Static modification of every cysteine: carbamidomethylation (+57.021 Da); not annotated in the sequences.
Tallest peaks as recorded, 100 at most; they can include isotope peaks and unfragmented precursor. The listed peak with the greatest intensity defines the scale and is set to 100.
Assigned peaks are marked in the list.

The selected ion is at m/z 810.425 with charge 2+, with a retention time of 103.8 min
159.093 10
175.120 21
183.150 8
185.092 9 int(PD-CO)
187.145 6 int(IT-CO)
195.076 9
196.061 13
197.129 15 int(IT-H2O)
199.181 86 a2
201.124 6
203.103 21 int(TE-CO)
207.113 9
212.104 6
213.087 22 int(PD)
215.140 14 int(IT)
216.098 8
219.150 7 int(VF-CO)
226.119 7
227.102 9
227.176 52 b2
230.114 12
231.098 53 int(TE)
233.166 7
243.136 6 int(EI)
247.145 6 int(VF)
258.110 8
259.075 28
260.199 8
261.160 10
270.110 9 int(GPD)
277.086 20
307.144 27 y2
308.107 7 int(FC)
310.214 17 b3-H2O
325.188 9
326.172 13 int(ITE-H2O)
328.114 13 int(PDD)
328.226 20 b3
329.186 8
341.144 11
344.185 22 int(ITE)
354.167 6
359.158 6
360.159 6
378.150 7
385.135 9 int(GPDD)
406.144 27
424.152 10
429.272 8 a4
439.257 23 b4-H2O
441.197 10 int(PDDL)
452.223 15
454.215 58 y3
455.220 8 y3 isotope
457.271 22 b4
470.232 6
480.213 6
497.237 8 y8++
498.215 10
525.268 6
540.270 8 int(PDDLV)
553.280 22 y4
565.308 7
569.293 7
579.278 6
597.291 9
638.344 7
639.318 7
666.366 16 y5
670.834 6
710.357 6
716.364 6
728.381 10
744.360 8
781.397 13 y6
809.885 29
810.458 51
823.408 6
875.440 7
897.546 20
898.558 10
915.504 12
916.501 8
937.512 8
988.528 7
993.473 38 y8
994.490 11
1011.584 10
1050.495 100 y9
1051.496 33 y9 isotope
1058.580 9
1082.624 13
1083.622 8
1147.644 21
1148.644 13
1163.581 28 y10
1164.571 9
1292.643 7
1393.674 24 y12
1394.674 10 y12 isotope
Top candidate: LITEIGPDDLVFCK
Estimated confidence: confident
PTMs: only the fixed ones; Elemental formula: C73H118N16O23S; Calculated monoisotopic mass: 1618.8276 Da; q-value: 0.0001; Protein: Ig-like domain-containing protein (A0A8R2LWB6); Location: 140-153; Organism: Bombyx mori; Measured neutral mass: 1618.835 Da

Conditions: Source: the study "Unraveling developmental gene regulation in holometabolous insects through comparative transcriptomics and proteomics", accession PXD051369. The sample comes from Bombyx mori. Sample conditions: material: whole animal; time: pupa, day 3 post-pupation; stage: pupa. The peptides come from proteins digested with trypsin. For these measurements the instrument was Orbitrap Exploris 480 and fragmentation was done by HCD.